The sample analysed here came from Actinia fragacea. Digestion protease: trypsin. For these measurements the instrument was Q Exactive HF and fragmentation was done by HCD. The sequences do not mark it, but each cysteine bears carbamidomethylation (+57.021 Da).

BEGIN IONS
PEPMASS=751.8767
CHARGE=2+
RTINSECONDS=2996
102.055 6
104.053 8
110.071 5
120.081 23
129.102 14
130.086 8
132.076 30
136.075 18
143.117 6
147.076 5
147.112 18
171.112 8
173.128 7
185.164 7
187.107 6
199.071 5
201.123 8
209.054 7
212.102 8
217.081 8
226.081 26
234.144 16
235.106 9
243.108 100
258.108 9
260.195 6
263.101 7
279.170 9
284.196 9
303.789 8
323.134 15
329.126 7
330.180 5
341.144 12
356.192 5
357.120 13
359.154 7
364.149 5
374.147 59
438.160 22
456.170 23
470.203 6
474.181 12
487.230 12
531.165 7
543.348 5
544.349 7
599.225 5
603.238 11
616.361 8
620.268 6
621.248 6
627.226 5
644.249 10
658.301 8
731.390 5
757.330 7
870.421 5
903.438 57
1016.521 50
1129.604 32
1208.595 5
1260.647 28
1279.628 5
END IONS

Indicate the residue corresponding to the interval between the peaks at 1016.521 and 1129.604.
Peak-to-peak difference 113.083; matches leucine or isoleucine (L/I), residue mass 113.084.

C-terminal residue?
That is lysine (K).

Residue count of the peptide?
13 residues.

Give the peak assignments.
147.112 → y1 +K
260.195 → y2 +I
616.361 → y5 +NEI
731.390 → y6 +D
903.438 → y8 +GD
1016.521 → y9 +L
1129.604 → y10 +L
1260.647 → y11 +M
243.108 → b2 +NQ
374.147 → b3 +M
487.230 → b4 +L
129.102 → y1-H2O
130.086 → y1-NH3
226.081 → b2-NH3
357.120 → b3-NH3
470.203 → b4-NH3
143.117 → internal LG-CO
171.112 → internal LG
284.196 → internal LLG
102.055 → immonium E
104.053 → immonium M

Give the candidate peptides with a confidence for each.
NQMLLGDDNEIIK (confidence 99%)

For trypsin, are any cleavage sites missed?
Missed cleavages: none.

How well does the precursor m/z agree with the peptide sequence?
That is an error of -3.9 ppm, since the calculated m/z is 751.8796.

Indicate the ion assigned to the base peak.
Identity of m/z 243.108: b2 - the first 2 residues (NQ), charge 1+.